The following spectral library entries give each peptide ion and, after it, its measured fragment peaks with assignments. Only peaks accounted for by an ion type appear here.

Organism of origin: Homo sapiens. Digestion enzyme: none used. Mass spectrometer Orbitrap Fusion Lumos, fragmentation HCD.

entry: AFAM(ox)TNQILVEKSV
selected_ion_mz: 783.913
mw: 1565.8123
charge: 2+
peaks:
- 120.081/71% [F immonium]
- 191.118/89% [a2]
- 219.080/17% [int. AM(ox)]
- 219.113/84% [b2]
- 240.134/100% [int. EK-18]
- 243.108/18% [int. NQ]
- 258.145/27% [int. EK]
- 290.150/66% [b3]
- 320.128/17% [int. AM(ox)T]
- 333.213/90% [y3]
- 342.202/13% [int. LVE]
- 345.177/14% [int. EKS]
- 437.185/29% [b4]
- 444.246/34% [y4-18]
- 462.256/82% [y4]
- 561.325/48% [y5]
- 674.408/42% [y6]
- 780.335/17% [b7]
- 876.393/15% [b8-17]
- 893.421/17% [b8]
- 915.552/16% [y8]
- 1029.594/22% [y9]
- 1130.641/41% [y10]
- 1277.679/17% [y11]
- 1348.711/17% [y12]
Assignment confidence: 0.99

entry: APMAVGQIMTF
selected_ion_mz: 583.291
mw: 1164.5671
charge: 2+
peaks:
- 120.081/100% [F immonium]
- 141.102/17% [a2]
- 166.086/84% [y1]
- 169.097/17% [b2]
- 186.088/10% [int. GQ]
- 205.100/14% [int. MT-28]
- 229.101/9% [int. PM]
- 233.096/14% [int. MT]
- 249.122/14% [y2-18]
- 267.134/90% [y2]
- 285.155/9% [int. VGQ]
- 300.137/22% [b3]
- 371.175/20% [b4]
- 380.164/9% [y3-18]
- 399.208/25% [int. PMAV]
- 442.251/20% [a5]
- 470.244/28% [b5]
- 493.247/9% [y4-18]
- 527.261/13% [b6]
- 627.330/12% [a7]
- 655.324/69% [b7]
- 678.327/10% [y6-18]
- 740.413/10% [a8]
- 768.406/54% [b8]
- 899.446/14% [b9]
Assignment confidence: 0.99